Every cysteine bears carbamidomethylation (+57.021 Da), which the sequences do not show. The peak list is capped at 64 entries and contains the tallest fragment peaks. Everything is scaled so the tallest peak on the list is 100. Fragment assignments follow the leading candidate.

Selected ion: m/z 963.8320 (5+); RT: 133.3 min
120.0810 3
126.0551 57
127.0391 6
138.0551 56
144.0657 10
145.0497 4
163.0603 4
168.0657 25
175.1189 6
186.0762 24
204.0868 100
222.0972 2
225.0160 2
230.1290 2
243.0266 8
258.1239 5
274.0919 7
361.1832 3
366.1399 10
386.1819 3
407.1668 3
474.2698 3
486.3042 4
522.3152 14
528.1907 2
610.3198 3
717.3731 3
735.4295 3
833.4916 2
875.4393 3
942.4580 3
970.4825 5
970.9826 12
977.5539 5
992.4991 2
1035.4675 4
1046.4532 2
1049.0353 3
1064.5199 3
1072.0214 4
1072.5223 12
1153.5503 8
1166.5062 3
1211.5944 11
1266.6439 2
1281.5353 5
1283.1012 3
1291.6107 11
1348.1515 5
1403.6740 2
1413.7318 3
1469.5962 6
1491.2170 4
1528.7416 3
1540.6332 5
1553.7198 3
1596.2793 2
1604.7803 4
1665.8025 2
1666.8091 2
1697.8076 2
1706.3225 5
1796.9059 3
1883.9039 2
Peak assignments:
175.1189 → y1 +R
522.3152 → y4 +PHL
735.4295 → y6 +NV
977.5539 → y8 +LE
1266.6439 → y11 +SSD
1528.7416 → y13 +DF
1665.8025 → y14 +H
1883.9039 → y16 +AF
942.4580 → y16++
1211.5944 → y21++
1291.6107 → y22++ +C
1348.1515 → y23++ +I
1491.2170 → y26++ +GTQ
1283.1012 → y22-NH3++
1403.6740 → y24-NH3++
610.3198 → b6-NH3
138.0551 → HexNAc fragment oxonium
144.0657 → HexNAc fragment oxonium
168.0657 → HexNAc-2H2O oxonium
186.0762 → HexNAc-H2O oxonium
204.0868 → HexNAc oxonium
366.1399 → HexHexNAc oxonium
528.1907 → Hex2HexNAc oxonium
1604.7803 → Y0++
1706.3225 → Y1++
120.0810 → F immonium
1666.8091 → y14 M+1
Possible identities:
#1 INGTQICPNDLVAFHDFSSDLENVPHLR carrying about 1607 Da of N-glycan of unsettled composition (0.90)

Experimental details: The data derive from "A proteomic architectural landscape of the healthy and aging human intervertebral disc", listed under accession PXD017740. Sample origin: Homo sapiens. Sample conditions: material: intervertebral disc; extract: 4M guanidine hydrochloride extract, tryptic peptides; fraction: high pH reversed-phase fraction 2. Protein digestion was performed with trypsin. Spectra were acquired by HCD fragmentation; the instrument was Orbitrap Fusion Lumos.